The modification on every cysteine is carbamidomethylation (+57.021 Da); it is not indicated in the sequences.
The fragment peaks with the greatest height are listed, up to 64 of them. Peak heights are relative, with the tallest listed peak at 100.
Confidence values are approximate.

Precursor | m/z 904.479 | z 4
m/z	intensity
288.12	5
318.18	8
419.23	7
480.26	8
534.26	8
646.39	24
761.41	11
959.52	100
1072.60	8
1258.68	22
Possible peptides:
#1 GFLTDPDTDAATIQQVSEAVLALWLPTDSATVLR 0.40
#2 GFLTDPDTDAATIQQVSEAVLAIWLPTDSATVLR 0.20
#3 another sequence or form 0.40
These differ only by I and L, which have the same mass.
Observed mass: 3613.887 Da
Peak labels for the first candidate:
| m/z | ion |
|---|---|
| 288.12 | int(TDA) |
| 318.18 | b3+ |
| 419.23 | b4+ |
| 480.26 | y9++ |
| 534.26 | b5+ |
| 646.39 | y6+ |
| 761.41 | y7+ |
| 959.52 | y9+ |
| 1072.60 | y10+ |
| 1258.68 | y11+ |

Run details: Species of origin: Mus musculus. Sample details: strain: GAN-KP gastric cancer cells; material: extracellular vesicles from conditioned medium. Protease used: trypsin. The spectra were recorded on Q Exactive.